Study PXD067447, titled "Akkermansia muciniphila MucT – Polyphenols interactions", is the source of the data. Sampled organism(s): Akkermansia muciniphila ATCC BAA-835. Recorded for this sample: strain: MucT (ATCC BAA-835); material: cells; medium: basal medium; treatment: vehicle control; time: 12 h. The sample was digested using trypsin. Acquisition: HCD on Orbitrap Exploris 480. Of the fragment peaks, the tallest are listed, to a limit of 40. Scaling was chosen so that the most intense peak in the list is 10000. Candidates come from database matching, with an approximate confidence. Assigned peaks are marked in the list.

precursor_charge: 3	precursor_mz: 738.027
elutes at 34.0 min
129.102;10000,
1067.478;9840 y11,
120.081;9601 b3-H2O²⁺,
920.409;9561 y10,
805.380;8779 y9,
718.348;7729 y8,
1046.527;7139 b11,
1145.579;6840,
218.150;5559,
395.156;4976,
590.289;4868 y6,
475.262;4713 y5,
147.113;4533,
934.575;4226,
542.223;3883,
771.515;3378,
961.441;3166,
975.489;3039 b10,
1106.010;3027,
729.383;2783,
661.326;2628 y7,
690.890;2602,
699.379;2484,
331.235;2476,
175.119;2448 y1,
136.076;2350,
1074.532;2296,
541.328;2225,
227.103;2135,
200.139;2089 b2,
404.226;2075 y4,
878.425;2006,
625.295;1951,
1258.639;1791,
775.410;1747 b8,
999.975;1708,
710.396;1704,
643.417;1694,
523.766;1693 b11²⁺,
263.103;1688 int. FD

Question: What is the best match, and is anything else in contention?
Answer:
1) AKGTVNGFAEAVFDSGADAAASR [0.99]

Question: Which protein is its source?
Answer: Alpha-2-macroglobulin domain protein (Amuc_1565, B2ULJ9), residues 1249 to 1271.

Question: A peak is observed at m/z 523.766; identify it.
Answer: m/z 523.766 is identified as b11²⁺, representing the first 11 residues (AKGTVNGFAEA), charge 2+.

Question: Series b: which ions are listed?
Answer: b2, b8, b10 and b11.

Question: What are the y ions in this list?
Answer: y1, y4, y5, y6, y7, y8, y9, y10 and y11.